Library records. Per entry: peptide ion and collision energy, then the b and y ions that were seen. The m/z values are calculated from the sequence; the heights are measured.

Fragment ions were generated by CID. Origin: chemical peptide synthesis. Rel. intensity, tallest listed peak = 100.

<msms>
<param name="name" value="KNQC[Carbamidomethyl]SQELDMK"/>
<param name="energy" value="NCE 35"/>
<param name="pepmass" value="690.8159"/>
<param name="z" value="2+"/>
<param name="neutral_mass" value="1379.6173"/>
<MZ>243.145 278.153 309.637 318.157 371.204 373.666 393.180 425.702 438.187 494.729 505.718 506.264 531.234 552.243 569.747 617.763 618.266 626.768 635.307 746.325 763.365 850.398 875.368 988.452 1010.428 1103.479 1138.487 1234.519 1252.530</MZ>
<RelativeIntensity>16 37 4 1 35 9 15 2 2 1 3 11 4 5 4 4 4 35 10 5 4 9 10 7 100 68 9 12 27</RelativeIntensity>
<assignment>"b(2)+" "y(2)+" "b(5)++" "y(5)++" "b(3)+" "b(6)++" "y(3)+" "y(7)++" "b(7)++" "b(8)++" "y(8)++" "y(4)+" "b(4)+" "b(9)++" "y(9)++" "b(10)++" "b(5)+" "y(10)++" "y(5)+" "b(6)+" "y(6)+" "y(7)+" "b(7)+" "b(8)+" "y(8)+" "b(9)+" "y(9)+" "b(10)+" "y(10)+"</assignment>
</msms>

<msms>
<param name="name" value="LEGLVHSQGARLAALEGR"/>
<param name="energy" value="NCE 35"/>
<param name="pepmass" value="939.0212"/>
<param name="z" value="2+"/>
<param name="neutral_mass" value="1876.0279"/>
<MZ>300.155 361.183 474.267 512.308 545.304 571.325 574.812 614.841 616.341 631.354 649.367 666.873 683.371 702.391 729.425 732.905 736.399 758.933 789.447 817.958 823.455 851.965 864.457 882.479 885.526 921.479 992.516 1013.585 1141.644 1148.617 1228.676 1261.701 1332.738 1403.775 1516.859 1645.902 1702.923</MZ>
<RelativeIntensity>2 2 2 2 4 2 2 2 6 1 6 3 6 6 8 2 4 5 3 100 2 3 7 3 6 47 3 3 2 5 3 2 4 6 2 21 6</RelativeIntensity>
<assignment>"b(3)+" "y(3)+" "y(4)+" "b(5)+" "y(5)+" "y(11)++" "b(11)++" "y(12)++" "y(6)+" "b(12)++" "b(6)+" "b(13)++" "y(13)++" "b(14)++" "y(7)+" "y(14)++" "b(7)+" "b(15)++" "y(15)++" "y(16)++" "b(16)++" "b(17)++" "b(8)+" "y(17)++" "y(8)+" "b(9)+" "b(10)+" "y(10)+" "y(11)+" "b(11)+" "y(12)+" "b(12)+" "b(13)+" "b(14)+" "b(15)+" "b(16)+" "b(17)+"</assignment>
</msms>

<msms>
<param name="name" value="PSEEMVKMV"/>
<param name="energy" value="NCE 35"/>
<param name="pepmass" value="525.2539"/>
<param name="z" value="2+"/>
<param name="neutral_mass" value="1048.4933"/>
<MZ>185.092 249.127 314.135 377.222 401.194 443.177 466.714 476.290 574.218 607.331 673.286 736.373 801.381 865.416 932.422 952.448</MZ>
<RelativeIntensity>3 15 6 16 6 15 100 40 8 7 29 6 23 10 6 8</RelativeIntensity>
<assignment>"b(2)+" "y(2)+" "b(3)+" "y(3)+" "b(7)++" "b(4)+" "b(8)++" "y(4)+" "b(5)+" "y(5)+" "b(6)+" "y(6)+" "b(7)+" "y(7)+" "b(8)+" "y(8)+"</assignment>
</msms>

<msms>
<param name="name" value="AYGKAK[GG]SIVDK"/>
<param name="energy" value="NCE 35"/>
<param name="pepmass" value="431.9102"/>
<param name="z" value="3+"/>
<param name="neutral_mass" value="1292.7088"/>
<MZ>235.108 361.208 367.203 420.224 467.261 501.801 530.311 561.324 574.309 611.843</MZ>
<RelativeIntensity>13 1 3 2 1 2 100 4 2 27</RelativeIntensity>
<assignment>"b(2)+" "y(3)+" "b(6)++" "b(4)+" "b(8)++" "y(8)++" "y(9)++" "y(5)+" "b(10)++" "y(10)++"</assignment>
</msms>

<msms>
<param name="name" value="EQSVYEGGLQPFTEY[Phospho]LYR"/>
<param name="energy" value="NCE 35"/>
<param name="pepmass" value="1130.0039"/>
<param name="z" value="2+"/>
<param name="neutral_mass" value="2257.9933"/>
<MZ>338.182 451.266 607.272 648.787 694.296 736.315 762.350 793.336 823.339 826.871 850.358 908.403 924.386 957.937 963.442 1001.453 1065.483 1071.455 1091.500 1168.507 1188.553 1296.566 1335.622 1409.650 1436.669 1466.672 1523.693 1565.712 1652.736 1808.741 1815.799 1921.826</MZ>
<RelativeIntensity>2 1 1 2 9 3 1 2 4 1 3 6 9 4 11 7 3 6 37 100 1 3 4 6 3 7 23 3 6 1 9 1</RelativeIntensity>
<assignment>"y(2)+" "y(3)+" "b(5)+" "y(9)++" "y(4)+" "b(6)+" "y(12)++" "b(7)+" "y(5)+" "y(13)++" "b(8)+" "y(14)++" "y(6)+" "y(15)++" "b(9)+" "y(16)++" "y(17)++" "y(7)+" "b(10)+" "y(8)+" "b(11)+" "y(9)+" "b(12)+" "y(10)+" "b(13)+" "y(11)+" "y(12)+" "b(14)+" "y(13)+" "b(15)+" "y(14)+" "b(16)+"</assignment>
</msms>

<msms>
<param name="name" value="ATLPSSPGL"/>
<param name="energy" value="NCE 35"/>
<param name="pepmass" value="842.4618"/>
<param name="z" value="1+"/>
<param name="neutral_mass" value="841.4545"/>
<MZ>286.176 373.208 557.293 670.377 711.367</MZ>
<RelativeIntensity>7 4 100 16 2</RelativeIntensity>
<assignment>"y(3)+" "y(4)+" "y(6)+" "y(7)+" "b(8)+"</assignment>
</msms>